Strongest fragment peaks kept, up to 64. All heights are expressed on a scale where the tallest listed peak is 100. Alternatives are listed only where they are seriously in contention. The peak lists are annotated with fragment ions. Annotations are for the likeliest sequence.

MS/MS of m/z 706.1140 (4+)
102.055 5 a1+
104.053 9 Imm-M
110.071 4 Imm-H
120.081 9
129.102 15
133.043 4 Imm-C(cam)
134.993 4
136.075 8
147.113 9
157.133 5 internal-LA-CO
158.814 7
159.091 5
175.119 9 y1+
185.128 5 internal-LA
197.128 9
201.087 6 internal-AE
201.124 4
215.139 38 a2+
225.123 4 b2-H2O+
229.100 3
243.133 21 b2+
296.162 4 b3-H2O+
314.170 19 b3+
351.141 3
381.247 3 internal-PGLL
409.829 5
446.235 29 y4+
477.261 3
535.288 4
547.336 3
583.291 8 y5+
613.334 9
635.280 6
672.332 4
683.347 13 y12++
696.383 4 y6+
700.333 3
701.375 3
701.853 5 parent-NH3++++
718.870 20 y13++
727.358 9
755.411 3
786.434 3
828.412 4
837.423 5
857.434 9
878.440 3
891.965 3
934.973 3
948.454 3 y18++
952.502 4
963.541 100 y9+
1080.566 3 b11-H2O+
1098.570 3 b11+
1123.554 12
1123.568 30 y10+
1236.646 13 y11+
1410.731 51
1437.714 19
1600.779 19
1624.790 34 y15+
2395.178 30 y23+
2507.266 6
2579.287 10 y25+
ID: ELALGSNKLGDVGMAELC(cam)PGLLHPSSR
P(correct): 99%
Other contenders: -
Formula: C120H201N35O39S2
Monoisotopic mass: 2820.4262 Da
Backbone bonds with an ion: 15 of 26
Species: Homo sapiens
Neutral mass: 2820.427 Da
Residues whose order the peaks leave open: E1-L2, G5-L9, G10-D11, G13-M14, P19-L21, P24-S26

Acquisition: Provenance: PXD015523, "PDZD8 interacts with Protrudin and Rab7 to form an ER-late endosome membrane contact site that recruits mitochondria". The biological material was derived from Homo sapiens. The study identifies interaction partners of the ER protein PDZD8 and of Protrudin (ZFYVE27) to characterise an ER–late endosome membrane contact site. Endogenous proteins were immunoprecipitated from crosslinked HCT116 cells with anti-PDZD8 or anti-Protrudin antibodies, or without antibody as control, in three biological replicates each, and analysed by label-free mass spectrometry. Recorded for this sample: strain: HCT116; material: cells; treatment: DSP crosslinking; extract: immunoprecipitation, on-bead tryptic digest. The digest was prepared with trypsin. Source instrument: Q Exactive Plus. The peak lists were processed by MaxQuant, which moves fragments of known charge to their 1+ m/z.